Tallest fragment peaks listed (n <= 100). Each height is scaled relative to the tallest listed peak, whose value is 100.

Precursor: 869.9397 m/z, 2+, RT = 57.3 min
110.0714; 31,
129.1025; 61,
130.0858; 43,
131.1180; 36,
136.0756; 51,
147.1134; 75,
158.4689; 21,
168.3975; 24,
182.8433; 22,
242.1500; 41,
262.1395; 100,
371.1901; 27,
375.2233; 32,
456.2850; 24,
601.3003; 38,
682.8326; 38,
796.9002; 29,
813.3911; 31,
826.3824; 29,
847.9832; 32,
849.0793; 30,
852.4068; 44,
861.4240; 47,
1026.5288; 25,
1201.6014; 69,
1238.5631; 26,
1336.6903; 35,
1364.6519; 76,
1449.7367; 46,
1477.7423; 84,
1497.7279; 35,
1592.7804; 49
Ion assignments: 147.1134 y1, 262.1395 y2, 375.2233 y3, 1026.5288 y8, 1497.7279 y12, 813.3911 y13 2+, 242.1500 b2, 371.1901 b3, 1201.6014 b10, 601.3003 b10 2+, 1364.6519 b11, 682.8326 b11 2+, 1477.7423 b12, 1592.7804 b13, 796.9002 b13 2+, 129.1025 y1-H2O, 130.0858 y1-NH3, 1238.5631 y10-NH3, 852.4068 b7-NH3, 861.4240 p-NH3 2+, 136.0756 immonium Y
Candidates, best first:
1. LQELNDRFANYIDK, almost certain, 99%
PTMs: none | Calculated monoisotopic mass: 1737.8686 Da | Precursor error: -2.2 ppm | Bond coverage: 8 of 13 | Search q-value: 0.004 | Measured neutral mass: 1737.865 Da | Termini: one end was not made by the enzyme

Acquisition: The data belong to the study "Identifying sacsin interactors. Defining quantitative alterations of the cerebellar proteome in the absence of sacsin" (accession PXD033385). Organisms in this study: Homo sapiens and Mus musculus. Recorded for this sample: strain: C57BL/6; material: cerebellum; genotype: wild type; extract: whole tissue lysate (8 M urea); method: Orbitrap Exploris 480. Peptides were generated by digestion with trypsin. The peptide ions were fragmented by HCD.